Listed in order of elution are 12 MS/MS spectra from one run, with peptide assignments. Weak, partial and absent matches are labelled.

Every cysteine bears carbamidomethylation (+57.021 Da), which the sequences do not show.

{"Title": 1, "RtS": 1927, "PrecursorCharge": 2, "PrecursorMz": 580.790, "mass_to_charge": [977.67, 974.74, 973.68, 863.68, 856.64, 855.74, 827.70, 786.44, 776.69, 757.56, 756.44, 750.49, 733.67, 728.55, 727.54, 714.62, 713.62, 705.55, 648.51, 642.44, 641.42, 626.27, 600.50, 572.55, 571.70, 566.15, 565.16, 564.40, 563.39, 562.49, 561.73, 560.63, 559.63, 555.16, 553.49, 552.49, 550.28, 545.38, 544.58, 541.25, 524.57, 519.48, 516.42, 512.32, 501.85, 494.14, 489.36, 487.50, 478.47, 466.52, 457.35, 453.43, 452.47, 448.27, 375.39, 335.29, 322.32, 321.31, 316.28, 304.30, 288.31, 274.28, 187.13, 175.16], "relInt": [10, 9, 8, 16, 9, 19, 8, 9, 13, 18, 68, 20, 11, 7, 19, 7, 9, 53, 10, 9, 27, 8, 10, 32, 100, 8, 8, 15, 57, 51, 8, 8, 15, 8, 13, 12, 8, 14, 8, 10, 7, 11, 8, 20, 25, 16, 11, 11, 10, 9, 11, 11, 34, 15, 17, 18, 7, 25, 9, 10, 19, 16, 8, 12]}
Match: ASFVDEHTVR - 99%
Molecular formula: C50H77N15O17
Share of listed intensity explained: 35%
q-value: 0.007
Species: Mus musculus
Measured neutral mass: 1159.565 Da
Residues the ladder does not order: F3-V4
Interpreted peaks: 571.70 [prec-H2O^2+] | 756.44 [y6] | 641.42 [y5] | 501.85 [y8^2+] | 321.31 [y5^2+] | 512.32 [y4] | 288.31 [b3-H2O] | 757.56 [y6 iso1] | 375.39 [y3] | 274.28 [y2] | 545.38 [y9^2+] | 175.16 [y1] | 642.44 [y5 iso1] | 786.44 [b7]

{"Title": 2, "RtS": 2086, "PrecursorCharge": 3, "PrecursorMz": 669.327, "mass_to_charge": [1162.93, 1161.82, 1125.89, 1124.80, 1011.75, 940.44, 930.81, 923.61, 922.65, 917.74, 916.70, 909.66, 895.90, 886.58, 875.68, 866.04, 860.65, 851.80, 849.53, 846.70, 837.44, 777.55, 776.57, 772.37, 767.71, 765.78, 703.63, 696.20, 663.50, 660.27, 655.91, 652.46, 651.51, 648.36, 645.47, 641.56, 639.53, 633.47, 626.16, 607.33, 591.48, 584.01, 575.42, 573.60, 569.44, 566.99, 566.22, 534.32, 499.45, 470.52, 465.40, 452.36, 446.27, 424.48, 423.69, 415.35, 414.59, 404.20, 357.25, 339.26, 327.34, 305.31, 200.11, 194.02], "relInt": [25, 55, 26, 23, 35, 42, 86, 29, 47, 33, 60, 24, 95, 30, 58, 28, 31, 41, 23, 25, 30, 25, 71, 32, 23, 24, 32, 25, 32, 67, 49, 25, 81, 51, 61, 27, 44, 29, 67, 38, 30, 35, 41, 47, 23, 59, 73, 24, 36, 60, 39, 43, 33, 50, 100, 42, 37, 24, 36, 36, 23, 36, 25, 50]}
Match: SSDRERDGVEVLPTCSAK - 99%
Molecular formula: C80H136N26O32S
Share of listed intensity explained: 25%
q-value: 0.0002
Species: Mus musculus
Measured neutral mass: 2004.959 Da
Residues the ladder does not order: D3-R4, R6-D7, V9-E10, P13-T14, S16-A17
Interpreted peaks: 930.81 [b17^2+] | 566.22 [y5 or b10^2+] | 776.57 [y7] | 916.70 [y16^2+] | 875.68 [y8] | 452.36 [b8^2+] | 851.80 [b15^2+] | 575.42 [b5] | 465.40 [y4] | 305.31 [y3] | 446.27 [b4] | 663.50 [y6] | 777.55 [y7 iso1] | 846.70 [b7]

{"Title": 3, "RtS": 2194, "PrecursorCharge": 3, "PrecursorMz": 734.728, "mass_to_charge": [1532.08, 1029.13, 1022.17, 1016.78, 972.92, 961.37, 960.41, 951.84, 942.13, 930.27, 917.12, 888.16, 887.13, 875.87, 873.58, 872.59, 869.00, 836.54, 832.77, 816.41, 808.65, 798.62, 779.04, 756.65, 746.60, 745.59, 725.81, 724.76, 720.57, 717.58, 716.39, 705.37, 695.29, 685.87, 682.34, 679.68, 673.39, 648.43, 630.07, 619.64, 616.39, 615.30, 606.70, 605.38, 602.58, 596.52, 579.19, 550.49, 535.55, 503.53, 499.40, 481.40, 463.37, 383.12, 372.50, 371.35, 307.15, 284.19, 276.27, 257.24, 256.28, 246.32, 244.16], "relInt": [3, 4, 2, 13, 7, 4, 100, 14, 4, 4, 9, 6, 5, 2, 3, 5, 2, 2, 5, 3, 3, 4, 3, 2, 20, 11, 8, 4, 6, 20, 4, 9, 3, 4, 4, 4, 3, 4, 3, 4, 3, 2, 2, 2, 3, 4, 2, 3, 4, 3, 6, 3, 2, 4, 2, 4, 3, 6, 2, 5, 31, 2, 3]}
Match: QGGITSEQAAVISKFWKSHK - 99%
Molecular formula: C99H156N28O29
Share of listed intensity explained: 29%
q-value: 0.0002
Measured neutral mass: 2201.162 Da
Residues the ladder does not order: Q1-E7, Q8-A9, A10-W16, H19-K20
Interpreted peaks: 960.41 [b18^2+ or y7] | 499.40 [y4] | 284.19 [y2] | 872.59 [b9] | 371.35 [y3] | 673.39 [b7]

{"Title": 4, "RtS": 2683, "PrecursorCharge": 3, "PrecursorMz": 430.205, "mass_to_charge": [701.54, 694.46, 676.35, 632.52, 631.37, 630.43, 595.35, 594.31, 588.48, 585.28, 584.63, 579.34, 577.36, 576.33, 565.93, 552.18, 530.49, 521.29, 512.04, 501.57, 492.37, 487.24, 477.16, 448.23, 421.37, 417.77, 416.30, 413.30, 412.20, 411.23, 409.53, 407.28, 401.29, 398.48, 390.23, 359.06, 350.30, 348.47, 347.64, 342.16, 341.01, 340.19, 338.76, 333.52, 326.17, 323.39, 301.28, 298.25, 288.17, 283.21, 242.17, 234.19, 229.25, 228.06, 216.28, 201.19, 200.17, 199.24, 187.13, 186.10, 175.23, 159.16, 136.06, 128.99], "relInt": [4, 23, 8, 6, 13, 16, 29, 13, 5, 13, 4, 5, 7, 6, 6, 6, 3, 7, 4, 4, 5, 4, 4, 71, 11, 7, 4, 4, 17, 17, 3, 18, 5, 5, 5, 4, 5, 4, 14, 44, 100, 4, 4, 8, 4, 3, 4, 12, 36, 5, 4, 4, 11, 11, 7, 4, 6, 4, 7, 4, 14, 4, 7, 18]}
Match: TGKEYDFCIR - 99%
Molecular formula: C56H85N15O18S
Share of listed intensity explained: 37%
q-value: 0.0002
Species: Mus musculus
Measured neutral mass: 1287.593 Da
Residues the ladder does not order: K3-E4
Interpreted peaks: 448.23 [y3] | 288.17 [y2] | 595.35 [y4] | 694.46 [b6] | 175.23 [y1] | 347.64 [b6^2+] | 594.31 [y9^2+] | 585.28 [y9-H2O^2+] | 298.25 [y4^2+] | 421.37 [b7^2+] | 676.35 [b6-H2O] | 136.06 [Y immonium] | 579.34 [b5] | 159.16 [b2] | 416.30 [b4]

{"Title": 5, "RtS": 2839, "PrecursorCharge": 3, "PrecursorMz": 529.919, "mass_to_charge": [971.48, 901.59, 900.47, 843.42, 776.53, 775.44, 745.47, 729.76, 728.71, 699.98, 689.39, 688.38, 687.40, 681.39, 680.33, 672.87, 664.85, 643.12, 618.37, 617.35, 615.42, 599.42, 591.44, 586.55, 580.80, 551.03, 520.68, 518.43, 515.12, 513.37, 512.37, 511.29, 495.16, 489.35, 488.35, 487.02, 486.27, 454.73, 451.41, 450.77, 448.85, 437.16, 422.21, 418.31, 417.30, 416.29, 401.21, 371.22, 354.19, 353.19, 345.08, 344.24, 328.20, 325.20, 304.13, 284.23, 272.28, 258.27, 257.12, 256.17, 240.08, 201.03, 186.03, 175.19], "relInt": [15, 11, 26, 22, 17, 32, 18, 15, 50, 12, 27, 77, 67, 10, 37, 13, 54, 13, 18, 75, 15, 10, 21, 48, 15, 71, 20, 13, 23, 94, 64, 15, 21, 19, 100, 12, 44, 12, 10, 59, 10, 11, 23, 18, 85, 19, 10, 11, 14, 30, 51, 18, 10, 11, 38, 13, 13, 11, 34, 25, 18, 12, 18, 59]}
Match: DDGGSRVTGYYIER - 30%
Measured neutral mass: 1586.735 Da
Interpreted peaks: 417.30 [y3] | 687.40 [b7] | 175.19 [y1] | 345.08 [b4] | 586.55 [b11^2+] | 304.13 [y2] | 344.24 [b7^2+] | 418.31 [y3 iso1] | 643.12 [b12^2+] | 451.41 [y7^2+]

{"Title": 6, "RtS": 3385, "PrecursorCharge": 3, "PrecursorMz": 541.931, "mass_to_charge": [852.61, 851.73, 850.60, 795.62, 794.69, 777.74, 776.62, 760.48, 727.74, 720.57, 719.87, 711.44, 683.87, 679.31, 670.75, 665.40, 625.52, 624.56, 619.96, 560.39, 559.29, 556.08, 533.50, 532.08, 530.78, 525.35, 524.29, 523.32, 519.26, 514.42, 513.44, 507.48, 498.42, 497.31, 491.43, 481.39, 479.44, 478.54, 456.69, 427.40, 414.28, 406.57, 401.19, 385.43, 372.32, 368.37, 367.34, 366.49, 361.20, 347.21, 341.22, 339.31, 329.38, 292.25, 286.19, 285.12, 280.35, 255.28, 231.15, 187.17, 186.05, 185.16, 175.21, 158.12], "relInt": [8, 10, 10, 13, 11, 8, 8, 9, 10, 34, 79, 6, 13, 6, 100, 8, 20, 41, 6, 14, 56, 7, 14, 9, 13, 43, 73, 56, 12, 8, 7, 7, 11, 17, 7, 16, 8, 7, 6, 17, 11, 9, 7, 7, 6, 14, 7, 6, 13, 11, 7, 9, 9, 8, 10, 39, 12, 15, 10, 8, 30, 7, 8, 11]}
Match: no reliable match
Measured neutral mass: 1622.771 Da

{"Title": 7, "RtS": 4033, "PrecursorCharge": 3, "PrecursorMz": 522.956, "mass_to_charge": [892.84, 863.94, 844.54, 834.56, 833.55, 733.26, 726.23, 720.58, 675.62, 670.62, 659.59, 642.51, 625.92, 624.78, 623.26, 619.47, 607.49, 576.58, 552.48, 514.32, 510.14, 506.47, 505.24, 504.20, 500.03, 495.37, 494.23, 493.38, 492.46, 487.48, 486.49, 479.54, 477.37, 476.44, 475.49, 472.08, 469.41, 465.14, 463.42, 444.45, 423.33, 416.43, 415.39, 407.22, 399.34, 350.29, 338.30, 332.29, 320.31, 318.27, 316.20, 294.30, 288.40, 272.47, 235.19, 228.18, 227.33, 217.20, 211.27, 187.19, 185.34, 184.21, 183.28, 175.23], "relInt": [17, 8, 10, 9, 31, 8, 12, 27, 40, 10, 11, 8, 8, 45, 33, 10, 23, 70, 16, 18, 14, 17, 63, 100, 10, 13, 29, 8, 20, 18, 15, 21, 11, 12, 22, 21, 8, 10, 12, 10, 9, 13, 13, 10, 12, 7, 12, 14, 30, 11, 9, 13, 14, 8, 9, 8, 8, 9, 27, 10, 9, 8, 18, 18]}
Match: RYIGVMM(+15.99)LTLTPR - 35% / AMIVPAFETLRYR - 15% / RYIGVM(+15.99)MLTLTPR - 10%
Measured neutral mass: 1565.846 Da
Interpreted peaks (top candidate): 624.78 [y11^2+] | 320.31 [b2] | 720.58 [b6] | 175.23 [y1] | 486.49 [y4] | 415.39 [b3-H2O or y7-H2O^2+] | 469.41 [y4-NH3] | 272.47 [y2]

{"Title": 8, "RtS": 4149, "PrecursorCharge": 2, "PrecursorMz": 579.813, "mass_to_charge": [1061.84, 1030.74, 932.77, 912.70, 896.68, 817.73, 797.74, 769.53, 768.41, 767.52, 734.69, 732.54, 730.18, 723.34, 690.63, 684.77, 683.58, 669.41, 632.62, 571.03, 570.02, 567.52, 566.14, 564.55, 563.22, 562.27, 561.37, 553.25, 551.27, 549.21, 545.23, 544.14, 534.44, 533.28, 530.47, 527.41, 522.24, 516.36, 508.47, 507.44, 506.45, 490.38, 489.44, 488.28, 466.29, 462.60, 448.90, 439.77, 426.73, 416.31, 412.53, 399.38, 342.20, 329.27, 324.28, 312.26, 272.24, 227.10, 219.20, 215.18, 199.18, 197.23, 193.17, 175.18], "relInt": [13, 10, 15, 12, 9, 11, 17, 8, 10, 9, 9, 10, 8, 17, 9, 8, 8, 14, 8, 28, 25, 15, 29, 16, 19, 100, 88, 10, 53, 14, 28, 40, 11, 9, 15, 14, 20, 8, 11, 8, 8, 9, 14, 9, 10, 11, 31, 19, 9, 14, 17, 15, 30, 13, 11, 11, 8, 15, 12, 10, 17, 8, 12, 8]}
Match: none found
Measured neutral mass: 1157.611 Da

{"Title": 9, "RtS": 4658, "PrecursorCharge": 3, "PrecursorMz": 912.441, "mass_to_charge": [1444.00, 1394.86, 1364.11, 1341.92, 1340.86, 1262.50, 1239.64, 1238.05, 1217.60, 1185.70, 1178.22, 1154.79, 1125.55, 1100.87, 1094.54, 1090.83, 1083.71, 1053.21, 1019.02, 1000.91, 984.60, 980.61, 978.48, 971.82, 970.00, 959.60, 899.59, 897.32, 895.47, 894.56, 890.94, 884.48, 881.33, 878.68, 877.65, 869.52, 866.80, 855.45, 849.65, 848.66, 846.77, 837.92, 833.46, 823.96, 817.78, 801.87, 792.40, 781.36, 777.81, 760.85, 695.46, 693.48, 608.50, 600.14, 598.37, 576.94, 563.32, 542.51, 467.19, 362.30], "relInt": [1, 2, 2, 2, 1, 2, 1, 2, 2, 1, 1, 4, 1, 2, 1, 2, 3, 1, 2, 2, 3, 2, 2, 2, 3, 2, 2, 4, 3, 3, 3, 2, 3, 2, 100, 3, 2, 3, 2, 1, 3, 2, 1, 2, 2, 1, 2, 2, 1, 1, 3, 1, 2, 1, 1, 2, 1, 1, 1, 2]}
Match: QSSLPSPQEELPSSNATSVEKMFGGK - 40%
Measured neutral mass: 2734.301 Da
Interpreted peaks: 877.65 [b17^2+] | 1154.79 [y11]

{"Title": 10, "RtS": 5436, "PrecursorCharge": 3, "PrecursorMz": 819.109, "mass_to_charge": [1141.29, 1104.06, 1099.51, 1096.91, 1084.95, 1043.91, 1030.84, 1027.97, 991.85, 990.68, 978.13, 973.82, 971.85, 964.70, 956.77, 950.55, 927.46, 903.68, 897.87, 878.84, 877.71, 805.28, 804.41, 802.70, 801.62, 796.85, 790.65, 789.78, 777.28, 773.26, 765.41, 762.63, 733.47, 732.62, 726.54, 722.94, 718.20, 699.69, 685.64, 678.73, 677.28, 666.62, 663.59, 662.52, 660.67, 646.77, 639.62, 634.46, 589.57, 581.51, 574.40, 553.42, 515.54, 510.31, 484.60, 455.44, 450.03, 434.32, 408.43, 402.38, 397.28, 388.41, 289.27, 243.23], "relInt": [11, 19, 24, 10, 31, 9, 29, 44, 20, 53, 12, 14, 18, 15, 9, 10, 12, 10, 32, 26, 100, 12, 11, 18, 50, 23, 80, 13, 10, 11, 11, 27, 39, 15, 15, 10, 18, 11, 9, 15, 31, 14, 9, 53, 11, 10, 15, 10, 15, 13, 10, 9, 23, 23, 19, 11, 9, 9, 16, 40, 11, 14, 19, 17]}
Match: MQHLEQTLNKELISQFLLNR - 99%
Molecular formula: C108H179N31O32S
Share of listed intensity explained: 49%
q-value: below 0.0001
Species: Mus musculus
Measured neutral mass: 2454.305 Da
Residues the ladder does not order: M1-H3, E5-E11
Interpreted peaks: 877.71 [y7] | 790.65 [y6] | 990.68 [y8] | 662.52 [y5] | 1027.97 [b17^2+] | 402.38 [y3] | 733.47 [b12^2+] | 897.87 [b15^2+] | 677.28 [b11^2+] | 878.84 [y7 iso1] | 515.54 [y4] | 510.31 [b4] | 991.85 [y8 iso1] | 289.27 [y2] | 243.23 [b2-NH3] | 973.82 [y16^2+] | 397.28 [b3] | 1141.29 [b19^2+] | 663.59 [y5 iso1]

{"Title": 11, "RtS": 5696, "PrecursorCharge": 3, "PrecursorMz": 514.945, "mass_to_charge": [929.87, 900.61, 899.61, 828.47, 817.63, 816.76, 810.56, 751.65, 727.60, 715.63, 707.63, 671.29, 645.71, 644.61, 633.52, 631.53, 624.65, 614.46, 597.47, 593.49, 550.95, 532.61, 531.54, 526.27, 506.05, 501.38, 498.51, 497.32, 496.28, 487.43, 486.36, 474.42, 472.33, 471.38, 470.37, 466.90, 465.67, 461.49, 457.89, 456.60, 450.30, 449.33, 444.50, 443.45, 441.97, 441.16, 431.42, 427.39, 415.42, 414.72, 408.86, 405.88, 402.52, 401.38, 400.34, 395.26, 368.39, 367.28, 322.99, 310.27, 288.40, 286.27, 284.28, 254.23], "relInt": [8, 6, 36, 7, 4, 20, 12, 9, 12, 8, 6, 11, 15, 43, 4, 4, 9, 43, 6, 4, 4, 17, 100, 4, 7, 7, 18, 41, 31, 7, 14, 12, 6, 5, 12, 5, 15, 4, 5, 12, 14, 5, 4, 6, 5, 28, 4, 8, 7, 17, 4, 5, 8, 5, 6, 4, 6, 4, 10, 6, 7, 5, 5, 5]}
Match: unassigned
Measured neutral mass: 1541.813 Da

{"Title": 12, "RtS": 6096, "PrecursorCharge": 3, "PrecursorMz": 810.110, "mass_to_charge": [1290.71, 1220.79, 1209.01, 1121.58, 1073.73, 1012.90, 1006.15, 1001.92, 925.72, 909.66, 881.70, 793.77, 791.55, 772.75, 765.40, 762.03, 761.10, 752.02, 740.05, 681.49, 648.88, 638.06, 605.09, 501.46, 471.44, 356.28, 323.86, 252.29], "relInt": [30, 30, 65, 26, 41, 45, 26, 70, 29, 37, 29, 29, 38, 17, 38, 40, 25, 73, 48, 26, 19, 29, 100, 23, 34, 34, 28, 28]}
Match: (-17.03)-QFPAPPASATLGVPVSPLPATEGLK - 90%
Molecular formula: C113H178N26O33
Share of listed intensity explained: 38%
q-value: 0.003
Species: Mus musculus
Measured neutral mass: 2427.308 Da
Residues the ladder does not order: Q1-P3, P5-G12, P14-V15, P17-K25
Interpreted peaks: 605.09 [y12^2+] | 1001.92 [y21^2+] | 1209.01 [y12] | 1012.90 [y10] | 356.28 [b3] | 1220.79 [b13] | 925.72 [y9] | 1121.58 [b12]

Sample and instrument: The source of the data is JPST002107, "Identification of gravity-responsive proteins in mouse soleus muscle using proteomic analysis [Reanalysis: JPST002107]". The specimen is from Mus musculus. Conditions of this sample: strain: C57BL/6J; material: soleus muscle; treatment: spaceflight. Cleavage enzyme: trypsin. Instrument for these spectra: LTQ Orbitrap Elite. Fragments were measured at unit resolution, so match them within 0.5 m/z.